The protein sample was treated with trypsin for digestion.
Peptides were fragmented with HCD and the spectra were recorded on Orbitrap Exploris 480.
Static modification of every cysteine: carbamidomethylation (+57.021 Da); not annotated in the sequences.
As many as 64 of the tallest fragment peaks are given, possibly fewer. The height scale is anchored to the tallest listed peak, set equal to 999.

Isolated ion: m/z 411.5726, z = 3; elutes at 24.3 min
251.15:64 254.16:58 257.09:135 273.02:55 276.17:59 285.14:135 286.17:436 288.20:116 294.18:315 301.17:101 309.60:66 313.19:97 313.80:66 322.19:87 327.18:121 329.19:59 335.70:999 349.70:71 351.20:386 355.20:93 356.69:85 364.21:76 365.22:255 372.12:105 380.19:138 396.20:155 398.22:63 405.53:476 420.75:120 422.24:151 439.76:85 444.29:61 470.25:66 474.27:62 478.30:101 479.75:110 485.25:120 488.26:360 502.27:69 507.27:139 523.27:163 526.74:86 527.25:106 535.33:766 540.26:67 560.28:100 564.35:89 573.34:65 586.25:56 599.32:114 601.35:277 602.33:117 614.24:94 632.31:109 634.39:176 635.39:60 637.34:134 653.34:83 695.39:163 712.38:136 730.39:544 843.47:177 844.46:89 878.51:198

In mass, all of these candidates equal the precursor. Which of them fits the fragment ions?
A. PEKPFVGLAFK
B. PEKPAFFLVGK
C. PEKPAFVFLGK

A, i.e. PEKPFVGLAFK. Matched b and y ions per candidate: 10 for A, 3 for B and 3 for C.

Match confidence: 99%
Annotation: y2 +FK = 294.18 | y3 +A = 365.22 | y4 +L = 478.30 | y5 +G = 535.33 | y6 +V = 634.39 | y8 +PF = 878.51 | y8^2+ = 439.76 | b3 +PEK = 355.20 | b5 +PF = 599.32 | b6^2+ +V = 349.70 | y2-18 = 276.17 | internal-EKPF = 502.27